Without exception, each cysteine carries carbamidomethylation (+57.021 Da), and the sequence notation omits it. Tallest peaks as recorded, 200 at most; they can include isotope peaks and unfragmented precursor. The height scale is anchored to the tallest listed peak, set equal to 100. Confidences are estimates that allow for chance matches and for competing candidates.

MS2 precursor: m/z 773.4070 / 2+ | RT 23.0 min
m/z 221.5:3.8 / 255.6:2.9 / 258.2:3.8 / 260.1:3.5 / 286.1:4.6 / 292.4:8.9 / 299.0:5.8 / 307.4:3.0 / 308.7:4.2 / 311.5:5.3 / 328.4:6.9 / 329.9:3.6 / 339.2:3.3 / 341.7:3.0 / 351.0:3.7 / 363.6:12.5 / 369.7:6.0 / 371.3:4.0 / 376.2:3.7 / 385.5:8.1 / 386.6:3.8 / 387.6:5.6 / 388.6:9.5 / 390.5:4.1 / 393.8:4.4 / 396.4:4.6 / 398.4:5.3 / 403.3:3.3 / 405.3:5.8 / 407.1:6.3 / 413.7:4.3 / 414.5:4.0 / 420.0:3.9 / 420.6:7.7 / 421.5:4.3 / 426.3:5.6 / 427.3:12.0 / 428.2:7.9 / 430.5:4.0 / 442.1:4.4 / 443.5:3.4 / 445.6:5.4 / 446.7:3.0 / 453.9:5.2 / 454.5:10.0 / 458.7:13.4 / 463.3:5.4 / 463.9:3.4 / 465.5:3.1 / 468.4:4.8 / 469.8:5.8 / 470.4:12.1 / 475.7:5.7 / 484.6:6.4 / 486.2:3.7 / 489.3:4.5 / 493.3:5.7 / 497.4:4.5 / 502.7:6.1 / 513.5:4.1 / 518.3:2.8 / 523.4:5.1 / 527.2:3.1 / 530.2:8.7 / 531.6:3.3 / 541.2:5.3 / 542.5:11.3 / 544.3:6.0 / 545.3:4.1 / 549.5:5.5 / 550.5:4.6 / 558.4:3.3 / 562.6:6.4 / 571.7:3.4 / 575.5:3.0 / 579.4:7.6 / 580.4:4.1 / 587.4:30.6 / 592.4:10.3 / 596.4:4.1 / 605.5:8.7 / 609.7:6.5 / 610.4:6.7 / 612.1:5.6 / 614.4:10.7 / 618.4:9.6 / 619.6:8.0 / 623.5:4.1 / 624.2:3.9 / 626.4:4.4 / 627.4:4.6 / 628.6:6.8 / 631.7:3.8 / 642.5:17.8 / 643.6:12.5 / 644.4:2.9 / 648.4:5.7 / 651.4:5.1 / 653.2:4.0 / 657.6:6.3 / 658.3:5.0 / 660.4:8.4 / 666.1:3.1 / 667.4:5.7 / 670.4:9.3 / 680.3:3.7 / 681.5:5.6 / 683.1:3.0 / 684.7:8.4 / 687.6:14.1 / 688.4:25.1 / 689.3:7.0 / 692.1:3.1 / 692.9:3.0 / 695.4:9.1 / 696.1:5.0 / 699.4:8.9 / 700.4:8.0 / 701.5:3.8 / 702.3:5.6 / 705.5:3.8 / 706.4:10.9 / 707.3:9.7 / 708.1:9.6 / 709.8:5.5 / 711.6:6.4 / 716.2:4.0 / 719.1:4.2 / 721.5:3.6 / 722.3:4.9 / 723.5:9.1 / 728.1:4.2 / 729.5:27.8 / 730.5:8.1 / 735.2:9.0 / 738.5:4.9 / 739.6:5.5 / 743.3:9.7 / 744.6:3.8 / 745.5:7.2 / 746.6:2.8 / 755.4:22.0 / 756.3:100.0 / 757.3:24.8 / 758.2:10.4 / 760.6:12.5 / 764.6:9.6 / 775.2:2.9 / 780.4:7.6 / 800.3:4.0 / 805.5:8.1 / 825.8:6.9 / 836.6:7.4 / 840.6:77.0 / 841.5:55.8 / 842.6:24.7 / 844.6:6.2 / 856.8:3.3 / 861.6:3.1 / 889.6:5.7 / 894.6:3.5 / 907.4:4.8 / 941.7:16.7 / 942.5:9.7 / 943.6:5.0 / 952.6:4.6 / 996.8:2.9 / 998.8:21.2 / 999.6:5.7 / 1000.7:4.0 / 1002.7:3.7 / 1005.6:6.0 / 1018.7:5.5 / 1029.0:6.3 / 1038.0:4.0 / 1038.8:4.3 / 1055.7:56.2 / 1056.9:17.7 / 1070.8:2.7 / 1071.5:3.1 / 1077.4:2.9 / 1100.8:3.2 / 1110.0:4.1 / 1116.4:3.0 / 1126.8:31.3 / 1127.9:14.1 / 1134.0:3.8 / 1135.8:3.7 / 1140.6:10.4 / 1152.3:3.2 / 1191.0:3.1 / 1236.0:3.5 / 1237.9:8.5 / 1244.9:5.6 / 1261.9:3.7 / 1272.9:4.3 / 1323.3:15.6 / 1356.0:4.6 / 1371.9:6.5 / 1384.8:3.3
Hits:
1. YGAQAGGTPGVELAVR (prob. 99%)
Mods: none
Monoisotopic mass: 1544.7947 Da
Mass error: +3.1 ppm
Intensity explained: 21%
Bonds covered: 7 of 15
Organism: Streptomyces lividans
Annotation:
403.3	b4-NH3
587.4	y5
605.5	b7
688.4	b8-H2O
689.3	b8-H2O isotope
706.4	b8
764.6	parent-H2O^2+
840.6	y8
941.7	y9
998.8	y10
1055.7	y11
1056.9	y11 isotope
1126.8	y12
1127.9	y12 isotope
1371.9	b15

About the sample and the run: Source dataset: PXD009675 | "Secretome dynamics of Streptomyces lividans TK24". Taxon: Streptomyces lividans TK24. The sample: strain: TK24; material: culture supernatant (secretome); medium: minimal medium; time: late-log exponential phase; method: in-solution digestion. Digestion: trypsin. Precursor fragmentation: CID. Expect fragment mass errors of up to 0.5 m/z.